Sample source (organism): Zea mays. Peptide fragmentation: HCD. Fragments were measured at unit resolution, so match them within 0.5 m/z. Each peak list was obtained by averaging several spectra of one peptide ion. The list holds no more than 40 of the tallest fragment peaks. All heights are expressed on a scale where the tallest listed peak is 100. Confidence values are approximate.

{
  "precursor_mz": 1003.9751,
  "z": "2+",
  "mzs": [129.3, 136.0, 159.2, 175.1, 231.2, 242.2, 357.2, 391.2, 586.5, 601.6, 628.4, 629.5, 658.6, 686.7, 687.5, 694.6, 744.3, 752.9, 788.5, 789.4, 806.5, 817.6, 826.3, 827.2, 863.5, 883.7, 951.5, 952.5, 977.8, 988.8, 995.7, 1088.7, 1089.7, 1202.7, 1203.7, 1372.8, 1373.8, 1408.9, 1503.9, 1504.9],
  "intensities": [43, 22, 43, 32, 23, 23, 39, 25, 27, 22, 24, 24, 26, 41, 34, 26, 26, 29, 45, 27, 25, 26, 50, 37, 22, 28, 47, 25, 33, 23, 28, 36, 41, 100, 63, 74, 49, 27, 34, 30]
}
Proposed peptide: GALDFMGINHYTTFYTR
Confidence: 99%
Alternative assignments: none in contention
Explained intensity: 59%
Interpreted peaks: y1 at 175.1, y4 at 586.5, y6 at 788.5, y7 at 951.5, y8 at 1088.7, y9 at 1202.7, y10^2+ at 658.6, y11 at 1372.8, y12 at 1503.9, y13^2+ at 826.3, y14^2+ at 883.7, b2 at 129.3, b3 at 242.2, b4 at 357.2, imm. Y at 136.0, y6 isotope at 789.4, y7 isotope at 952.5, y9 isotope at 1203.7, y11 isotope at 1373.8, y12 isotope at 1504.9